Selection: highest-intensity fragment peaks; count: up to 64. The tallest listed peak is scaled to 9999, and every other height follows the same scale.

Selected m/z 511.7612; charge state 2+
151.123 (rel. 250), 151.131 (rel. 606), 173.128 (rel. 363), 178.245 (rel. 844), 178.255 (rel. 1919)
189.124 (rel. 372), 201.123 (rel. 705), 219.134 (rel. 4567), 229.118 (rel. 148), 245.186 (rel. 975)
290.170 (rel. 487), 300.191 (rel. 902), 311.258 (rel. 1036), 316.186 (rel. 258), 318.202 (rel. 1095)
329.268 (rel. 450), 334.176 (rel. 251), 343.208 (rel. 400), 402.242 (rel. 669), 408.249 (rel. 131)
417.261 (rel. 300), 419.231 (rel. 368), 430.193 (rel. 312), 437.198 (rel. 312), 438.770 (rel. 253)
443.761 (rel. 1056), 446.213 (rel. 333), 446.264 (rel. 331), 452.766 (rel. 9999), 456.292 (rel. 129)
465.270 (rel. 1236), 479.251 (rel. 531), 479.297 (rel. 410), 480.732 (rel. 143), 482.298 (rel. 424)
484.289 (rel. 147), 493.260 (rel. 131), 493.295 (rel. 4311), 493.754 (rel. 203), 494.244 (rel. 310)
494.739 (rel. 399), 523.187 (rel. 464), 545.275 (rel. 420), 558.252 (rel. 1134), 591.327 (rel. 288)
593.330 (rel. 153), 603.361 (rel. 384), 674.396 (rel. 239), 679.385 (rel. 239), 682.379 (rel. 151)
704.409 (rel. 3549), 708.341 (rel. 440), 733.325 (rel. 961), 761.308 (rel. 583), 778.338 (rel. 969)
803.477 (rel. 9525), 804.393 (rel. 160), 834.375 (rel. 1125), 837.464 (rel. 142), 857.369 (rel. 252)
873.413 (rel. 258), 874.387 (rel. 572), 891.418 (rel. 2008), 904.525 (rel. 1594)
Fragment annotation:
- 173.128: a2
- 201.123: b2
- 245.186: y2
- 408.249: y3
- 430.193: b4
- 465.270: y4
- 558.252: b5
- 593.330: y5
- 761.308: b7-NH3
- 778.338: b7
- 804.393: y7-H2O
- 873.413: b8-H2O
- 874.387: b8-NH3
- 891.418: b8
Peptide matches:
1. SLNDQGYLL (0.99)
Formula: C45H71N11O16
Calculated mass: 1021.5080 Da
Mass error: -0.2 ppm
Bonds covered: 6 of 8
From protein: DNA helicase MCM8 (MCM8, Q9UJA3)
Position in protein: 820-828
Protein's organism: Homo sapiens
Observed mass: 1021.508 Da
Order not fixed by the main ion series: S1-L2, N3-D4
Probably co-isolated: RLFSSIVTV (2+), giving y2 219.134, y3 318.202, b3 417.261, b5 591.327, b6 704.409, b7 803.477, b8 904.525

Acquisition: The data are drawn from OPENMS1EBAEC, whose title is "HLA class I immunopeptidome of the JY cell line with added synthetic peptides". The sample derives from Homo sapiens. Experimental condition: strain: JY cell line. The samples were not digested with a protease. For these spectra the fragmentation method was CID.